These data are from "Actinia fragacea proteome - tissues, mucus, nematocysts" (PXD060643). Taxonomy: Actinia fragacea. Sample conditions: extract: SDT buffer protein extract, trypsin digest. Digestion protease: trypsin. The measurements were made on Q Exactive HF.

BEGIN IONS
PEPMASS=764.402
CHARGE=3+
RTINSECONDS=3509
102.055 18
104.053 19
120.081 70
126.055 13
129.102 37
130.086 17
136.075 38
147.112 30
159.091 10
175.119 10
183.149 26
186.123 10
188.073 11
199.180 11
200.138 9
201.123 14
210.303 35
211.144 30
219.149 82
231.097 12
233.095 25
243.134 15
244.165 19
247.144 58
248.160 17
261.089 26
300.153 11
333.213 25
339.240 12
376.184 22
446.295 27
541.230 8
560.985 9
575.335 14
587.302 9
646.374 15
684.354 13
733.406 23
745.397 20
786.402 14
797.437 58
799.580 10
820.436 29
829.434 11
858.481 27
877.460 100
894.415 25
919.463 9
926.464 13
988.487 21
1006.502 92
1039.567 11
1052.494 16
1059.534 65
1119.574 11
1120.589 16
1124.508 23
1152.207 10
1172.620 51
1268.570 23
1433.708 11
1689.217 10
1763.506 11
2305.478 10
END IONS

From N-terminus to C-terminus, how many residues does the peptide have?
21 residues.

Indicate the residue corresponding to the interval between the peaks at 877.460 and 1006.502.
Subtraction gives 129.042, which matches the residue mass of glutamate (E) (129.043).

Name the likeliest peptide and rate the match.
- FVEPLKDTELIEGSSAELSVK	confident

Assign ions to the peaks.
y(1) (147.11) | y(3) (333.21) | y(4) (446.30) | y(5) (575.34) | y(6) (646.37) | y(7) (733.41) | y(8) (820.44) | y(9) (877.46) | y(10) (1006.50) | y(11) (1119.57) | b(2) (247.14) | b(3) (376.18) | b(7) (829.43) | b(9) (1059.53) | b(10) (1172.62) | y(1)-H2O (129.10) | y(1)-NH3 (130.09) | y(10)-H2O (988.49) | a(2) (219.15) | internal PL-CO (183.15) | internal LS (201.12) | internal PL (211.14) | internal TE (231.10) | internal EL (243.13) | internal IEG (300.15) | internal PLK (339.24) | internal PLKDTE (684.35) | imm E (102.06) | imm F (120.08)

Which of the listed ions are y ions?
y1, y3, y4, y5, y6, y7, y8, y9, y10 and y11.